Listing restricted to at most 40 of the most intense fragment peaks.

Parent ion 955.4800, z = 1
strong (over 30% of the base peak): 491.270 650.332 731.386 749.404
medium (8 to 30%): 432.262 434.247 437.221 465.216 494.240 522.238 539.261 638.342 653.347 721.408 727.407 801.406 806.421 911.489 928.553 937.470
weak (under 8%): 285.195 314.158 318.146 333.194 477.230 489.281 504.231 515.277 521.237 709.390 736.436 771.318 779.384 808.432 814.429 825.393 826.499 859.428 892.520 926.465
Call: PGYFGKVGM
Confidence: very strong
Chemical formula: C45H66N10O11S
Calculated monoisotopic mass: 954.4633 Da
Mass error: +9.8 ppm
Matched intensity: 77%
Bond coverage: 7 of 8
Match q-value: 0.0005
Taxon: Homo sapiens
Residues whose order the peaks leave open: P1-G2
Peak assignments:
GKV internal 285.20
b3 318.15
FGK internal 333.19
FGKV internal 432.26
y4 434.25
a4 437.22
b4 465.22
y5 491.27
a5 494.24
b5-H2O 504.23
b5 522.24
y6 638.34
b6 650.33
a7 721.41
b7-H2O 731.39
b7 749.40
y7 801.41
b8 806.42
p-H2O 937.47

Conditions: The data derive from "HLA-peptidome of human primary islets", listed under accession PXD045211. Taxonomy: Homo sapiens. Conditions of this sample: material: pancreatic islets; clinical group: non-diabetic donor; treatment: none (untreated); extract: HLA class I-bound peptides (W6/32 immunoprecipitation). The analysis was done without digesting the sample with a protease. MS/MS acquired on timsTOF SCP.